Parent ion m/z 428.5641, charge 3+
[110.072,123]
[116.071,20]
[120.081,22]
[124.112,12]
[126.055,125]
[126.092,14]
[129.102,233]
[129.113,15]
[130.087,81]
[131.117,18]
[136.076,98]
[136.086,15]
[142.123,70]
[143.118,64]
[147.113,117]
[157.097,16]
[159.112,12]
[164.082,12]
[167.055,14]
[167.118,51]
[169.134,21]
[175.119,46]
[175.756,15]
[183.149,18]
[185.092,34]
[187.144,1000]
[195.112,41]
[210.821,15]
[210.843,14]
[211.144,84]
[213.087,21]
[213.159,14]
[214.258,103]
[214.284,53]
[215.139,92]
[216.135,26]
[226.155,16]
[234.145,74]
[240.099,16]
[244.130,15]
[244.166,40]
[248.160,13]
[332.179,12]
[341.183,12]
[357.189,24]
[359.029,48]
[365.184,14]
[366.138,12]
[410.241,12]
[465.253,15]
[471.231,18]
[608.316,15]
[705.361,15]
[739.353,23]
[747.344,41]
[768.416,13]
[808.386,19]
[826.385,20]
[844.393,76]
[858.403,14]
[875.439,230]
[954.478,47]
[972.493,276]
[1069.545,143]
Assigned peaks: y1-H2O (129.102); immonium R (129.113); y1-NH3 (130.087); y1 (147.113); internal-PP-CO (167.118); internal-IP-CO (183.149); a2 (187.144); internal-PP (195.112); internal-IP (211.144); b2 (215.139); y2-H2O (216.135); y2 (234.145); y9+++ (357.189); y3 (365.184); internal-PPREQ (608.316); internal-PPREQM (739.353); y7 (875.439); y8-H2O (954.478); y8 (972.493); y9 (1069.545)
Suggested sequence: TIPPPREQMSK
ID confidence: 0.99
Formula: C55H94N16O17S
Monoisotopic mass: 1282.6704 Da
Mass error: +0.1 ppm
Explained intensity: 65%
Bonds covered: 6 of 10
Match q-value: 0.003
Cleavage: one end was not made by the enzyme
Residues the ladder does not order: T1-I2, P5-Q8

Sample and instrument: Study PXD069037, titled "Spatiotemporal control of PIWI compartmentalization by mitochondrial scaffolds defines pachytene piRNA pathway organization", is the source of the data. The sample under study is from Mus musculus. The sample: material: testis; genotype: wild type; time: adult; extract: immunoprecipitate. The enzyme used for digestion was trypsin. Instrument for these spectra: Q Exactive. Fragment m/z values are singly charged equivalents where a charge could be assigned, and as recorded otherwise.